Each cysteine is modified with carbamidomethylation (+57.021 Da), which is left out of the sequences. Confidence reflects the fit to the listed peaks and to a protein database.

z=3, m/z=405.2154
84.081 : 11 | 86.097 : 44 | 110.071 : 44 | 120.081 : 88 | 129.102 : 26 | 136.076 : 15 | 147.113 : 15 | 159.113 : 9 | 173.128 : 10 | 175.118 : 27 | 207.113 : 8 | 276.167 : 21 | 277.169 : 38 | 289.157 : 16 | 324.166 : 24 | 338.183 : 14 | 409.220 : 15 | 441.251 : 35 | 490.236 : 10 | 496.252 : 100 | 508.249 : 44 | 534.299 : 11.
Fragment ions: 175.118 -> y_1 +R, 338.183 -> y_2 +Y, 409.220 -> y_3 +A, 496.252 -> y_4 +S, 324.166 -> b_3 +SVH, 508.249 -> b_5 +PS, 490.236 -> b_5-H2O, 159.113 -> a_2, 86.097 -> immonium L/I, 110.071 -> immonium H, 136.076 -> immonium Y
Peptide call: SVHPSPLSAYR
Posterior probability: 99%
Runners-up: -
Modifications: none
Precursor error: -0.6 ppm
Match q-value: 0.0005
Protein match: Uracil-DNA glycosylase (ung, Q88N05)
Position in protein: 190-200
Observed mass: 1212.624 Da
Residues whose order the peaks leave open: S1-H3, P4-S5, P6-L7

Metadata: Taxonomy: Pseudomonas putida KT2440. Conditions of this sample: strain: PaW85 (KT2440 isogenic); material: whole cells; genotype: wild type; medium: M9 glucose + casamino acids; time: mid-log phase. Enzymatic digestion was performed using trypsin. Instrument for these spectra: LTQ Orbitrap XL.